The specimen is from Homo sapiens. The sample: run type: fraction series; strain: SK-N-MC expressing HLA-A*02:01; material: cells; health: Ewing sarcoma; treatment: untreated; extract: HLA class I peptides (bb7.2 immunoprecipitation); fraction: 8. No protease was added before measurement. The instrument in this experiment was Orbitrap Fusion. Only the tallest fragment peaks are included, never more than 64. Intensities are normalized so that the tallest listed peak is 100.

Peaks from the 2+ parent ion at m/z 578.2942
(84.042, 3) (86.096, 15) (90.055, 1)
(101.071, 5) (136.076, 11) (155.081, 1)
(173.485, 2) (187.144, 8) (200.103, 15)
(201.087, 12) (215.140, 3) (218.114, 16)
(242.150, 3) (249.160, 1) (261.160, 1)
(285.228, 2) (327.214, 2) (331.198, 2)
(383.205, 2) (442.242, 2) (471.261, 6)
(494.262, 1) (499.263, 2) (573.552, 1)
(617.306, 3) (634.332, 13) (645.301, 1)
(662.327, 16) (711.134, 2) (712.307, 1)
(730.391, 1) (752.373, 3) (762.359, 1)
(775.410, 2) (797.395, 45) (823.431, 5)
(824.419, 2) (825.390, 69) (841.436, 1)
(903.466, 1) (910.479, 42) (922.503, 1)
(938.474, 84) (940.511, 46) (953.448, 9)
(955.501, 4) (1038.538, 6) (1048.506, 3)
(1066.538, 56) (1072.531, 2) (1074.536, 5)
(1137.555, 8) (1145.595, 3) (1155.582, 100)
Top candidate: GLRDGYYIQA [99%]
Modifications: none
Chemical formula: C52H78N14O16
Calculated mass: 1154.5720 Da
Explained intensity: 80%
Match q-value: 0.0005
Protein: GTP-binding nuclear protein Ran (RAN, P62826)
Neutral mass: 1154.574 Da
Order taken from the database: G1-R3
Peaks accounted for:
86.10 Imm-L/I
90.06 y1
101.07 Imm-Q
136.08 Imm-Y
200.10 y2-H2O
201.09 y2-NH3
218.11 y2
242.15 int IQ
327.21 b3
331.20 y3
442.24 b4
494.26 y4
499.26 b5
634.33 a6
645.30 b6-NH3
662.33 b6
797.40 a7
825.39 b7
910.48 a8
938.47 b8
1038.54 a9
1066.54 b9
1155.58 p